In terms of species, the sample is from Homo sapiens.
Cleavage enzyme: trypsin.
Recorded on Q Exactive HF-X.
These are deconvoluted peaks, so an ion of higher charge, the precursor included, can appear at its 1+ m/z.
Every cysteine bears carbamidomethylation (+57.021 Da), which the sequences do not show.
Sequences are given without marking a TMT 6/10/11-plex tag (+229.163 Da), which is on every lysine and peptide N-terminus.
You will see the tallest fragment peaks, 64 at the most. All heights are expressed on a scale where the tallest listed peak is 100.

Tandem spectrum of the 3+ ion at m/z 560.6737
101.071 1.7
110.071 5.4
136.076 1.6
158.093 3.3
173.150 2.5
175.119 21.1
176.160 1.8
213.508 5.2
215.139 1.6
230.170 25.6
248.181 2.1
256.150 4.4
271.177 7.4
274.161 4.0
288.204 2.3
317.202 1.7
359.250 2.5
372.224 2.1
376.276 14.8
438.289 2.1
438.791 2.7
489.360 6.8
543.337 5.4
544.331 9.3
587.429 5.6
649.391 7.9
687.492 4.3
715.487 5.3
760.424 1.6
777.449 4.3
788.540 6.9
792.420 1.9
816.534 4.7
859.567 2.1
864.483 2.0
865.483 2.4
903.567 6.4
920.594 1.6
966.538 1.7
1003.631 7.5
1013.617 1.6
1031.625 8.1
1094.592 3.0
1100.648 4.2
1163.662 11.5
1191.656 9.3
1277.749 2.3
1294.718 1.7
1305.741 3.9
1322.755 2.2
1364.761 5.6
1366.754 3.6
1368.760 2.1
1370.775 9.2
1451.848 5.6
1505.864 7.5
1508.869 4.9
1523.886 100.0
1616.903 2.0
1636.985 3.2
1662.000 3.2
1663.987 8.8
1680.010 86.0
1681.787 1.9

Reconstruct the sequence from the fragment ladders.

Precursor neutral mass is 1678.999 Da (m/z 560.6737, charge state 3+).

The y-ion series, read from the C-terminus, with a start of 19.018 (water plus a proton):
y1 376.276: +357.258 = K(+229.16)
y2 489.360: +113.084 = L/I
y3 649.391: +160.031 = C(+57.02)
y4 777.449: +128.058 = Q
y5 864.483: +87.034 = S
From the end of the y ladder to the whole peptide (MH+): 815.52 = residues left unassigned

We read the b series from the N-terminus, starting from a proton (1.007):
b1 587.429: +586.422 = K(+229.16) with the terminal +229.16
b2 715.487: +128.058 = Q
b3 816.534: +101.047 = T
b4 903.567: +87.033 = S
b5 1031.625: +128.058 = Q
b6 1191.656: +160.031 = C(+57.02)
Mass difference, last b ion to MH+ minus H2O: 470.34 = a gap that fits K(+229.16) + L/I (order open)

Peptide matched to the spectrum: KQTSQCLK, computed mass 1679.001 Da. The ladders do not distinguish L from I.

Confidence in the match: confident, 99%
Interpreted peaks: y(1)+ = 376.28 | y(2)+ = 489.36 | y(3)+ = 649.39 | y(4)+ = 777.45 | y(5)+ = 864.48 | b(1)+ = 587.43 | b(2)+ = 715.49 | b(3)+ = 816.53 | b(4)+ = 903.57 | b(5)+ = 1031.63 | b(6)+ = 1191.66 | y(1)-NH3+ = 359.25 | y(4)-NH3+ = 760.42 | b(5)-H2O+ = 1013.62 | a(2)+ = 687.49 | a(3)+ = 788.54 | a(5)+ = 1003.63 | a(6)+ = 1163.66 | precursor+ = 1680.01 | immonium Q = 101.07 | cleaved tag = 230.17